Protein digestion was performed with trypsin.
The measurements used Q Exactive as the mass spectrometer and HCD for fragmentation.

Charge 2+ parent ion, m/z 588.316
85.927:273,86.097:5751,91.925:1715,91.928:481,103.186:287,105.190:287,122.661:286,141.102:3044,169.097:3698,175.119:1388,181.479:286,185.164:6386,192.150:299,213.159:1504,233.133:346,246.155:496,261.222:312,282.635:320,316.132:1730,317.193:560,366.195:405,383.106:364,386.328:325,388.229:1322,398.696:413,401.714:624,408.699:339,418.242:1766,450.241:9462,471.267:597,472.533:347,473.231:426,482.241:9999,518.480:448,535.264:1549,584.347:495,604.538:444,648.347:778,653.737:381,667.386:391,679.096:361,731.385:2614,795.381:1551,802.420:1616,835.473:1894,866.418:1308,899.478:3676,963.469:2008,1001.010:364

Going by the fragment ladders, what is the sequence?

For precursor m/z 588.316 and charge 2+: neutral mass 1174.617 Da.

Start at 19.018 (water plus a proton) and follow the y series from the C-terminus:
y1 175.119: +156.101 = R
y2 246.155: +71.036 = A
y3 317.193: +71.038 = A
y4 388.229: +71.036 = A
y5 535.264: +147.035 = M(+15.99)
y6 648.347: +113.083 = L/I
y7 795.381: +147.034 = M(+15.99)
y8 866.418: +71.037 = A
y9 963.469: +97.051 = P
Step from the last y ion to MH+: 212.16 = a gap that fits L/I + V (order open)

Together the steps give (212.16 Da)PAM[+15.9949]LM[+15.9949]AAAR, with each open stretch written as its mass. Leu and Ile weigh the same, so both are written L.

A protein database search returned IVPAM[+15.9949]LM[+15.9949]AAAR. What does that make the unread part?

- IV: calculated 212.152, observed 212.16
Whole peptide: calculated 1174.620 Da, measured 1174.617.

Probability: 99%
Matched peaks: 86.10 immonium L/I | 141.10 PA-CO internal | 169.10 PA internal | 175.12 y1 | 185.16 a2 | 213.16 b2 | 246.16 y2 | 316.13 PAM[+15.9949] internal | 317.19 y3 | 388.23 y4 | 450.24 y9-CH4SO 2+ | 471.27 y5-CH4SO | 482.24 y9 2+ | 535.26 y5 | 584.35 y6-CH4SO | 648.35 y6 | 731.39 y7-CH4SO | 795.38 y7 | 802.42 y8-CH4SO | 866.42 y8 | 899.48 y9-CH4SO | 963.47 y9